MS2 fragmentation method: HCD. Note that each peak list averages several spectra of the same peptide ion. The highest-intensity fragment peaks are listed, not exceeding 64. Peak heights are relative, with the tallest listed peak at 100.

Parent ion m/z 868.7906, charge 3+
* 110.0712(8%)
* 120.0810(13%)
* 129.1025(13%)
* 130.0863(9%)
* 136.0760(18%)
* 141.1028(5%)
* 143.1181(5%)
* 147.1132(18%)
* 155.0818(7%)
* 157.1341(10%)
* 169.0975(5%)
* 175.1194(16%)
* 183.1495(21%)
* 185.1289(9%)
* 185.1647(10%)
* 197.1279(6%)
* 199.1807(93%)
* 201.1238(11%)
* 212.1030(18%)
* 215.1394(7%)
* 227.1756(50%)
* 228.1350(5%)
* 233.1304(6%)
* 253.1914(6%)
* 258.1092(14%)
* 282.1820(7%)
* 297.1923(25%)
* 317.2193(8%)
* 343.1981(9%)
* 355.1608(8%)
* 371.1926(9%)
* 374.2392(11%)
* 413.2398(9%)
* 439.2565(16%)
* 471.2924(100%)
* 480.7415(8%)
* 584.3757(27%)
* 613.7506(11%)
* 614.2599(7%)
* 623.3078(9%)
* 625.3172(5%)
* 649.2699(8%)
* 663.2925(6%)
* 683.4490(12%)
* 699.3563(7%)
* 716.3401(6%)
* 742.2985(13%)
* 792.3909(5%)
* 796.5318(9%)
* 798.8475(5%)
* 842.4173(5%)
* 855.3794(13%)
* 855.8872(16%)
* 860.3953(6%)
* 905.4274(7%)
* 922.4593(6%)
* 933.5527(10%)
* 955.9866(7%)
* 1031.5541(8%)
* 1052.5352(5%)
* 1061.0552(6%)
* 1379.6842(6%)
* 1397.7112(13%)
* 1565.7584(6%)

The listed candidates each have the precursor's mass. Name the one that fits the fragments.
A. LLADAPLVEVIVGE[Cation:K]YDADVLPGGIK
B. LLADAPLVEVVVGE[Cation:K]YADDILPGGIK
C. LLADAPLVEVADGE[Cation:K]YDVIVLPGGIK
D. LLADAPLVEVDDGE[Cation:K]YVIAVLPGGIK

LLADAPLVEVADGE[Cation:K]YDVIVLPGGIK, candidate C.

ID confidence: almost certain
Interpreted peaks: y1-H2O at 129.1025; y1-NH3 at 130.0863; imm(Y) at 136.0760; int AP-CO at 141.1028; y1 at 147.1132; int PG at 155.0818; int LA-CO at 157.1341; int AP at 169.0975; int LA at 185.1289; a2 at 199.1807; int PGG at 212.1030; b2 at 227.1756; int GGI at 228.1350; int ADA at 258.1092; int APL at 282.1820; y3 at 317.2193; int ADAP at 355.1608; int LADA at 371.1926; y4 at 374.2392; b4 at 413.2398; int PLVE at 439.2565; y5 at 471.2924; y6 at 584.3757; y7 at 683.4490; y13 2+ at 699.3563; y15 2+ at 792.3909; y8 at 796.5318; y18 2+ at 955.9866; y20-NH3 2+ at 1052.5352; y20 2+ at 1061.0552; y13-H2O at 1379.6842; y13 at 1397.7112; y15-H2O at 1565.7584